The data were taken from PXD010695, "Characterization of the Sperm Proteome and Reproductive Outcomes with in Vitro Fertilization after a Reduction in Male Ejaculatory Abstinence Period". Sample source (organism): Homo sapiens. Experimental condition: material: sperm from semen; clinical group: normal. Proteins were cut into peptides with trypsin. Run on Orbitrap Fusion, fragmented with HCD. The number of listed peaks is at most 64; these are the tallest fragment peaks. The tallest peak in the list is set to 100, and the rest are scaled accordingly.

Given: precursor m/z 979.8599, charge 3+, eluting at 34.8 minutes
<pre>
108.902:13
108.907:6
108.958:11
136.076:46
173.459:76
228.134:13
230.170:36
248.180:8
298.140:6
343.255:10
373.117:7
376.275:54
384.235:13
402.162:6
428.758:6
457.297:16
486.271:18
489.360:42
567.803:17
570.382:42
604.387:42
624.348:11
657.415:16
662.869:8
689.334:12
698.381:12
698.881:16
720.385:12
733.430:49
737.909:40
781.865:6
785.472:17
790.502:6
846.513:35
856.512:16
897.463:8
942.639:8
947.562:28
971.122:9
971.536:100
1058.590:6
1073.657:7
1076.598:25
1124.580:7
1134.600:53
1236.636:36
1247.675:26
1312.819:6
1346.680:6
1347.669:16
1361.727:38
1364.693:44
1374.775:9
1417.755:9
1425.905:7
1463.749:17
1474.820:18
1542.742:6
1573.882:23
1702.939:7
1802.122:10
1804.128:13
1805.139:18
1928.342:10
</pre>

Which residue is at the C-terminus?
Lysine [K].

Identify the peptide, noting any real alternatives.
[+229.1629]-AGVLSQADYLNLVQC[+57.0215]ETLEDLK[+229.1629] - 99%

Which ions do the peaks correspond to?
y1+ = 376.275, y2+ = 489.360, y3+ = 604.387, y4+ = 733.430, y5+ = 846.513, y6+ = 947.562, y7+ = 1076.598, y8+ = 1236.636, y9+ = 1364.693, y10+ = 1463.749, b3+ = 457.297, b4+ = 570.382, b5+ = 657.415, b6+ = 785.472, b7+ = 856.512, b8+ = 971.536, b9+ = 1134.600, b10+ = 1247.675, b11+ = 1361.727, b12+ = 1474.820, b13+ = 1573.882, y7-H2O+ = 1058.590, y9-H2O+ = 1346.680, y9-NH3+ = 1347.669, internal-LN = 228.134, internal-SQAD = 402.162, imm(Y) = 136.076, intact tag = 230.170

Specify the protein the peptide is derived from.
V-type proton ATPase subunit d 1 (ATP6V0D1, P61421), residues 25 to 46.

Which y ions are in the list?
y1, y2, y3, y4, y5, y6, y7, y8, y9 and y10.

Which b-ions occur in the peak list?
b3, b4, b5, b6, b7, b8, b9, b10, b11, b12 and b13.

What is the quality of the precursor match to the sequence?
That is an error of +0.3 ppm, since the calculated m/z is 979.8596.